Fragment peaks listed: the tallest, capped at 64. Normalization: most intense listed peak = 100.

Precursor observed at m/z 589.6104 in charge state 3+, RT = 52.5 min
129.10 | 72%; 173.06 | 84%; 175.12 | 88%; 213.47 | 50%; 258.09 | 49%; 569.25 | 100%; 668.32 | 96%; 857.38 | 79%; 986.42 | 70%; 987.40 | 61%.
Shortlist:
* DGAGLRDGDEIVAYC(cam)R, 90%
Precursor error: +2.3 ppm
Explained intensity: 69%
Backbone bonds with an ion: 6 of 15
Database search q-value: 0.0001
Measured neutral mass: 1765.809 Da
Order not shown by the fragments: D1-G2, A3-D9, A13-C15
Assignments: y4 = 569.25, y5 = 668.32, y1 = 175.12, b2 = 173.06, b9 = 857.38, b10 = 986.42

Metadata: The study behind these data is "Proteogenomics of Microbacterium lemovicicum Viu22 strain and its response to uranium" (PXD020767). The sample comes from Microbacterium sp. LEw-1055. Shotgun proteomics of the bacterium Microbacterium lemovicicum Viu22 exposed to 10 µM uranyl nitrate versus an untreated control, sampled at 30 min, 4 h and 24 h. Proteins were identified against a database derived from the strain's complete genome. The sample: strain: Viu22. The proteins were cleaved with trypsin. MS instrument: Q Exactive HF.